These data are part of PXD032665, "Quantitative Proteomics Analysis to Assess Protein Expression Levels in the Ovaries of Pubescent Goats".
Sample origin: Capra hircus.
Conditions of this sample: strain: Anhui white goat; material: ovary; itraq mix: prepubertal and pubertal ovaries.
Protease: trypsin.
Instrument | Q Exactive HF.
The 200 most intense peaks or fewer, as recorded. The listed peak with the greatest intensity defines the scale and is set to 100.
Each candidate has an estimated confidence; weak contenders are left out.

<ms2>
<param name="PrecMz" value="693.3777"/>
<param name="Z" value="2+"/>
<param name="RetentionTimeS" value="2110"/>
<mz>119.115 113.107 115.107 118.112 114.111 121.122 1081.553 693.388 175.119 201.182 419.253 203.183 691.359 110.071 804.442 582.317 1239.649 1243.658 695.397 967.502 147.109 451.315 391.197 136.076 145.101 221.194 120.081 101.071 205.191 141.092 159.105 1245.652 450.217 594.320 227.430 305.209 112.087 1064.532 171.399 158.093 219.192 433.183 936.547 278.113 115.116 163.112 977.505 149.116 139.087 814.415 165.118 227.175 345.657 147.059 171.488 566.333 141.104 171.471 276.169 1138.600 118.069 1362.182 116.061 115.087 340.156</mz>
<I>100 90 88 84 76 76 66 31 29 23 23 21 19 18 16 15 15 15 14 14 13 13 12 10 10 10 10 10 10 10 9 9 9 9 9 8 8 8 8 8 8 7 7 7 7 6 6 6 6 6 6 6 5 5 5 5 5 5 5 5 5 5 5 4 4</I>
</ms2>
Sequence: [iTRAQ8plex]-NYLLQC[Propionamide]TR (90%)
Elemental formula: C53[13C]7H100N17[15N]O17S
Mass error: -2.3 ppm
Precursor neutral mass: 1384.741 Da
Residues the ladder does not order: L4-Q5
What each peak is: 175.119: y1, 276.169: y2, 450.217: y3, 691.359: y5, 804.442: y6, 967.502: y7, 419.253: b1, 582.317: b2, 695.397: b3, 936.547: b5, 158.093: y1-17, 433.183: y3-17, 101.071: immonium Q, 112.087: immonium R-17, 136.076: immonium Y, 113.107: reporter, 114.111: reporter, 115.107: reporter, 115.116: reporter, 118.112: reporter, 119.115: reporter, 121.122: reporter